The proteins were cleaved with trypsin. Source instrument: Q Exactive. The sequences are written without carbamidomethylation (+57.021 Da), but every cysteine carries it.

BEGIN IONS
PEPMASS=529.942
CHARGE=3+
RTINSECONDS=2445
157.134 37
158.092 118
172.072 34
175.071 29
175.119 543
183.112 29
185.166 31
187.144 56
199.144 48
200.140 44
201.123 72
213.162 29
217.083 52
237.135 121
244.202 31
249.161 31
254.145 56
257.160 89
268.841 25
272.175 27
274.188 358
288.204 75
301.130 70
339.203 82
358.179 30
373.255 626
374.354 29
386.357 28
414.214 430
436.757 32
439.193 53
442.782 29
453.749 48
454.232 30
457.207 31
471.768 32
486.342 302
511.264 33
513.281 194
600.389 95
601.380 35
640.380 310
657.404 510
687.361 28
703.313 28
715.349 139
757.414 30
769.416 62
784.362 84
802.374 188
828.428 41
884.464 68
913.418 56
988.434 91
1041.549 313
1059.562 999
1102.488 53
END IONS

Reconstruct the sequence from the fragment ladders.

The precursor sits at m/z 529.942 with charge 3+, so the neutral mass is 1586.804 Da.

Here is the y series, read from the C-terminus and starting from water plus a proton (19.018):
y1 175.119: +156.101 = R
y2 274.188: +99.069 = V
y3 373.255: +99.067 = V
y4 486.342: +113.087 = L/I
y5 600.389: +114.047 = N
y6 657.404: +57.015 = G
Subtract the last y ion from the whole peptide (MH+): 930.41 = a gap that this step does not resolve

b ions in order from the N-terminus, measured from a proton (1.007):
b 414.214: +413.207 = a gap that this step does not resolve
b 513.281: +99.067 = V
b 715.349: +202.068 = a gap that may be A + M, or D + S (this step gives no order)
b 802.374: +87.025 = S
b 988.434: +186.060 = a gap that may be W, or A + D, or E + G (this step gives no order)
b 1102.488: +114.054 = N

The complement of y 657.404 lies 129.04 from b 802.374: E

These singly charged ions give only part of the sequence: [413.207 Da]V[202.068 Da]SEGNLVVR. Any L could be I.

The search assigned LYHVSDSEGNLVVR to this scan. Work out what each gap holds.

413.207: LYH, 413.206 by calculation
202.068: SD, 202.059 by calculation
Its calculated mass is 1586.805 Da, and the precursor gives 1586.804.

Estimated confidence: 0.99
Labelled peaks:
158.092: y1-NH3+
172.072: int(GN)
175.119: y1+
185.166: int(LV-CO)
199.144: int(VV)
213.162: int(LV)
217.083: int(SE)
237.135: int(HV)
249.161: a2+
257.160: y2-NH3+
274.188: y2+
301.130: int(YH)
358.179: b6++
373.255: y3+
414.214: b3+
439.193: int(HVSD)
457.207: b8-H2O++
486.342: y4+
513.281: b4+
600.389: y5+
640.380: y6-NH3+
657.404: y6+
715.349: b6+
769.416: y7-NH3+
784.362: b7-H2O+
802.374: b7+
913.418: b8-H2O+
988.434: b9+
1102.488: b10+